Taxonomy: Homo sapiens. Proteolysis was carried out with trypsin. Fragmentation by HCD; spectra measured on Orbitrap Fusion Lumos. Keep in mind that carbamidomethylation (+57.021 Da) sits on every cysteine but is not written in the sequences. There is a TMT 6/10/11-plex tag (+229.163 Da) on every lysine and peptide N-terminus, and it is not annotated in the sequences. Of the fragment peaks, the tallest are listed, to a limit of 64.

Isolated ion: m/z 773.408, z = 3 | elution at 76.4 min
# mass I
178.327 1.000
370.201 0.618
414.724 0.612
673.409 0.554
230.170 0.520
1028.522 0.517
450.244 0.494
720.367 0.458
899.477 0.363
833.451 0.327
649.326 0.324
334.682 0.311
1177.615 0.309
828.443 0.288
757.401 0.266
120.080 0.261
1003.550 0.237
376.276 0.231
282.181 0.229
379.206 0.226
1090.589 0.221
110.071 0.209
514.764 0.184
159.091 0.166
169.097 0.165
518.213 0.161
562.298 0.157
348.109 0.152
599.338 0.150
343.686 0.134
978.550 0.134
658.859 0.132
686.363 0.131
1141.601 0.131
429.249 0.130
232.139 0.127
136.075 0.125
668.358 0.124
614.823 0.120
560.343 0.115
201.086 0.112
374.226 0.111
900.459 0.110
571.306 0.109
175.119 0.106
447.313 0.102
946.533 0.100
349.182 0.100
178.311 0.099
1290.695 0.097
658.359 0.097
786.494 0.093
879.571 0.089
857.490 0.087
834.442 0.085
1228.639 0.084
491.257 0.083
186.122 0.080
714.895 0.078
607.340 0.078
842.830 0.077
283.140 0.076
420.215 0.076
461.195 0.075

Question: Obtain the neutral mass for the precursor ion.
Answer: The neutral mass is 2317.202 Da, from (m/z − 1.00728) × 3.

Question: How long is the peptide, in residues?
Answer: 23 residues in total.

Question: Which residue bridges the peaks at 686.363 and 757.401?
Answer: Observed difference: 71.038. Matching residue: alanine (A). Residue mass: 71.037.

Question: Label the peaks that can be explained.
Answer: 175.119 = y1 +R | 349.182 = y3 +SS | 420.215 = y4 +A | 491.257 = y5 +A | 562.298 = y6 +A | 649.326 = y7 +S | 720.367 = y8 +A | 833.451 = y9 +L | 946.533 = y10 +L | 1003.550 = y11 +G | 1090.589 = y12 +S | 1177.615 = y13 +S | 1290.695 = y14 +L | 374.226 = b2 +GS | 599.338 = b4 +PQ | 686.363 = b5 +S | 757.401 = b6 +A | 828.443 = b7 +A | 899.477 = b8 +A | 1028.522 = b9 +E | 1141.601 = b10 +L | 1228.639 = b11 +S | 668.358 = b5-H2O | 230.170 = intact tag

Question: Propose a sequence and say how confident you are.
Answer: GSPQSAAAELSSGLLASAAASSR, firm, 99%